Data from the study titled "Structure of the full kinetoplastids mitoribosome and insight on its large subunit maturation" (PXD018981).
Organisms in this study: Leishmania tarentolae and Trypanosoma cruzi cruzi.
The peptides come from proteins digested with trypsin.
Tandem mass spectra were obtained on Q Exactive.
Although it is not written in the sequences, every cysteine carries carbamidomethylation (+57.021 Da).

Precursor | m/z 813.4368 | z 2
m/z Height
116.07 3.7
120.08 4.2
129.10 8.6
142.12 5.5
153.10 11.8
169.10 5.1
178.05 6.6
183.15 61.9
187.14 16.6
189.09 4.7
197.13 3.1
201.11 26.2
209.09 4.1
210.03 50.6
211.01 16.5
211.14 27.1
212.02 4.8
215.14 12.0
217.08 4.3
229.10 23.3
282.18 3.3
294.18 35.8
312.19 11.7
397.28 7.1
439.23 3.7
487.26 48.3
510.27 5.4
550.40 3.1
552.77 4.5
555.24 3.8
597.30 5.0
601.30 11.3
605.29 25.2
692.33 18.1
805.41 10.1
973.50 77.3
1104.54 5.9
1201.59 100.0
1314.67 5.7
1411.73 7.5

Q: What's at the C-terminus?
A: K (lysine).

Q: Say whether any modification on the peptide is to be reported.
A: No reportable modification.

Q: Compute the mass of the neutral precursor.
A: 1624.859 Da, found by subtracting 1.00728 from the m/z and multiplying the difference by 2.

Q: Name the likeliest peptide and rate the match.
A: ITPIPMPALSPTMEK
Confidence: secure, 99%

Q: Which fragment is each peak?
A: 605.29 is y5; 692.33 is y6; 805.41 is y7; 973.50 is y9; 487.26 is y9++; 1104.54 is y10; 552.77 is y10++; 1201.59 is y11; 601.30 is y11++; 1314.67 is y12; 1411.73 is y13; 215.14 is b2; 312.19 is b3; 129.10 is y1-H2O; 197.13 is b2-H2O; 294.18 is b3-H2O; 187.14 is a2; 169.10 is int. PA; 183.15 is int. PI-CO; 201.11 is int. PM-CO; 211.14 is int. PI; 229.10 is int. PM; 282.18 is int. PAL; 439.23 is int. PIPM; 510.27 is int. PMPAL; 597.30 is int. PMPALS

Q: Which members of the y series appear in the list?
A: y5, y6, y7, y9, y10, y11, y12 and y13.

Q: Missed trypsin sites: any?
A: No missed cleavages.

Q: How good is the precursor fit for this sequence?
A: m/z calculated: 813.4357. Resulting error: +1.4 ppm.